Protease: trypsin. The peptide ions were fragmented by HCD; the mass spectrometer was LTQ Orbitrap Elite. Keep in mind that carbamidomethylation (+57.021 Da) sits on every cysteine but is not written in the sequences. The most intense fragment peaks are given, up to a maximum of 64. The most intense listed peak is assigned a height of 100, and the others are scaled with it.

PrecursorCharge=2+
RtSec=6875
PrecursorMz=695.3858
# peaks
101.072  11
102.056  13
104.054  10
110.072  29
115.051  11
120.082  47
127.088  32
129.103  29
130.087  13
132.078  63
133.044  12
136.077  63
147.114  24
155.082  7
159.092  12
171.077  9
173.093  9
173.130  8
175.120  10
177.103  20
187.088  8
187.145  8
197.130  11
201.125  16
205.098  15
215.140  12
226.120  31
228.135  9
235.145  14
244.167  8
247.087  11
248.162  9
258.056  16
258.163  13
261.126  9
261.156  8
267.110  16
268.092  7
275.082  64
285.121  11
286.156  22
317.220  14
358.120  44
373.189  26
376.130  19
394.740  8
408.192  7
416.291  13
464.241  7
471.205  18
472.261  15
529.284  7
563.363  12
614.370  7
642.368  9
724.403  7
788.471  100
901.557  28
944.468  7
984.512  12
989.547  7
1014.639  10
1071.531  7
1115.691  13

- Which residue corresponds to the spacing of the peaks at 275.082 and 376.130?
  The observed gap, 101.048, agrees with the residue mass of threonine (T), 101.048.

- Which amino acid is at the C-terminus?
  K = lysine.

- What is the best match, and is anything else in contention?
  {"NCTIIPQFVGLK": "high"}

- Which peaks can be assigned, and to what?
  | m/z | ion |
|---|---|
| 147.114 | y1 |
| 317.220 | y3 |
| 416.291 | y4 |
| 563.363 | y5 |
| 788.471 | y7 |
| 394.740 | y7 2+ |
| 901.557 | y8 |
| 1014.639 | y9 |
| 1115.691 | y10 |
| 275.082 | b2 |
| 376.130 | b3 |
| 129.103 | y1-H2O |
| 130.087 | y1-NH3 |
| 258.056 | b2-NH3 |
| 358.120 | b3-H2O |
| 471.205 | b4-H2O |
| 247.087 | a2 |
| 373.189 | internal-PQF |
| 472.261 | internal-PQFV |
| 529.284 | internal-PQFVG |
| 642.368 | internal-PQFVGL |
| 101.072 | immonium Q |
| 120.082 | immonium F |
| 133.044 | immonium C(cam) |

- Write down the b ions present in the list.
  b2 and b3.

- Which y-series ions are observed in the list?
  y1, y3, y4, y5, y7, y8, y9 and y10.